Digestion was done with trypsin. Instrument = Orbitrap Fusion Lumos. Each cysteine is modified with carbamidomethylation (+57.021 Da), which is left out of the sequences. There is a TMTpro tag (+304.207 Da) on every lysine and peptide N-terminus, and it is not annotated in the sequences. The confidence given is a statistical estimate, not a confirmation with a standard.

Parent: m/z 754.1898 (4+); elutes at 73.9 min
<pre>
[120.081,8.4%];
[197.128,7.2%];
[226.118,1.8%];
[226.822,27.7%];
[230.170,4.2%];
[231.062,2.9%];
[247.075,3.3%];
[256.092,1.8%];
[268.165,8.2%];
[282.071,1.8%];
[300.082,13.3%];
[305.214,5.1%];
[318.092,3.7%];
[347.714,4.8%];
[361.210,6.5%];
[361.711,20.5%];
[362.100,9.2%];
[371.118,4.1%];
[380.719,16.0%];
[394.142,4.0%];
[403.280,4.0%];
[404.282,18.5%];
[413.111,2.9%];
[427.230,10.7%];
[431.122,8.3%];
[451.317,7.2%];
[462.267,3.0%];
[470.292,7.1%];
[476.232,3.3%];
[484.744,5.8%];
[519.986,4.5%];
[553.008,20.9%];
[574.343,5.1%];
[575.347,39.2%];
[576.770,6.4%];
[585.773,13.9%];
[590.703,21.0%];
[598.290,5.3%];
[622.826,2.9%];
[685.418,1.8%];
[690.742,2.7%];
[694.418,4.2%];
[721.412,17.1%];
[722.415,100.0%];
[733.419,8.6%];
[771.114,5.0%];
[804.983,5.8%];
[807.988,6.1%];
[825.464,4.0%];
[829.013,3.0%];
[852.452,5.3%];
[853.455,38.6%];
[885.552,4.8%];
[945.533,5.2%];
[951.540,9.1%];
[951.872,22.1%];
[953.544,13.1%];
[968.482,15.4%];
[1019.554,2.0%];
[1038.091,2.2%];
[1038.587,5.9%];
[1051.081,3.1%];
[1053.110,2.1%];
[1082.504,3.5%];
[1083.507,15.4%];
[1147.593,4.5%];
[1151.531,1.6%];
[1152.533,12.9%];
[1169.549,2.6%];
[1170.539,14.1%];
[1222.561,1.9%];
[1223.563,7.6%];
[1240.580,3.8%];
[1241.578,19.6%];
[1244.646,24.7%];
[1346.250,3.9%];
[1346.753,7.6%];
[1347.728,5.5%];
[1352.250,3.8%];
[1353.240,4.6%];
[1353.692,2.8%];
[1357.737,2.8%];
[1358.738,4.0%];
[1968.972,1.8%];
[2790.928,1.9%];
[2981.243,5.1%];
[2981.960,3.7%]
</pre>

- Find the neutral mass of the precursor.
  Result 3012.730 Da; calc: (m/z − 1.00728) × 4.

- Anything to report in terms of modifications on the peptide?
  No modification to report.

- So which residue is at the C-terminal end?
  R, arginine.

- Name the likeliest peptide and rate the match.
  {"KSDGKEVIPSDELLQSLSR": "very strong"}

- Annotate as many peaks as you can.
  [(1244.65, "y11"), (590.70, "b8+++"), (553.01, "b7+++"), (733.42, "b12+++"), (470.29, "b3++"), (945.53, "y8"), (305.21, "intact tag"), (771.11, "b13+++"), (885.55, "b8++"), (519.99, "b6+++"), (1147.59, "y10"), (1358.74, "y12 iso1"), (829.01, "b7++"), (462.27, "y4"), (622.83, "y11++"), (1357.74, "y12"), (1038.09, "y16++")]

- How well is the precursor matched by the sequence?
  The m/z calculates to 754.1892, so the error is +0.8 ppm.

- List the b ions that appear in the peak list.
  b3, b6, b7, b8, b12 and b13.

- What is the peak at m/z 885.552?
  m/z 885.552 corresponds to b8++, i.e. the first 8 residues (KSDGKEVI), charge 2+.

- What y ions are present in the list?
  y4, y8, y10, y11, y12 and y16.